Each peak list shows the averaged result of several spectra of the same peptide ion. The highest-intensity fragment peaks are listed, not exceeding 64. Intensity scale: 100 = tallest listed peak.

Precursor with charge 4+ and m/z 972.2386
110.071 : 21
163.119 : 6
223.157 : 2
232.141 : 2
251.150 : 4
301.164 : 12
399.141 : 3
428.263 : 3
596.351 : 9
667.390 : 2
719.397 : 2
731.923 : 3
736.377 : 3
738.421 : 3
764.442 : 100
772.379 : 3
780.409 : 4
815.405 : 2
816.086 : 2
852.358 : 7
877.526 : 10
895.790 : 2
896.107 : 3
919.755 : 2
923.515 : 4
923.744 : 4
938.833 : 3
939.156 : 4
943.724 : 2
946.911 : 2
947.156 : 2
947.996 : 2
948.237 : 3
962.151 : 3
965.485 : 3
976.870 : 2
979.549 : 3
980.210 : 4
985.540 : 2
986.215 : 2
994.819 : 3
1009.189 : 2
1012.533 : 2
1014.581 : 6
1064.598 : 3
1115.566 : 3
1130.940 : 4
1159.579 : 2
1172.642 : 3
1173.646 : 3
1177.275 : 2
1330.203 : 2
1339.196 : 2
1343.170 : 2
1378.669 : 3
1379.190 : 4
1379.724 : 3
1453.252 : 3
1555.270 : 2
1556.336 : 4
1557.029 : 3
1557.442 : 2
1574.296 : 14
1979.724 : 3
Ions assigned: immonium H = 110.071 | internal-HL-CO = 223.157 | b1 = 232.141 | internal-HL = 251.150 | b2-H3PO4 = 301.164 | b2 = 399.141 | y4 = 428.263 | y6 = 596.351 | y7 = 667.390 | y8 = 764.442 | b11-H3PO4^2+ = 780.409 | b6 = 852.358 | y9 = 877.526 | y10 = 1014.581 | y12 = 1172.642 | y12 M+1 = 1173.646
First choice: (itraq4)-SS(ph)PQLDPLRK(itraq4)S(ph)PTMEQAVQTASAHLPAPAPVGR
Match confidence: 0.65
Also possible: (itraq4)-S(ph)SPQLDPLRK(itraq4)S(ph)PTMEQAVQTASAHLPAPAPVGR (prob. 0.20)
Source protein: Protein LSM14 homolog A (Lsm14a, Q8K2F8)

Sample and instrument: Derived from Mus musculus. Fragmentation mode: HCD.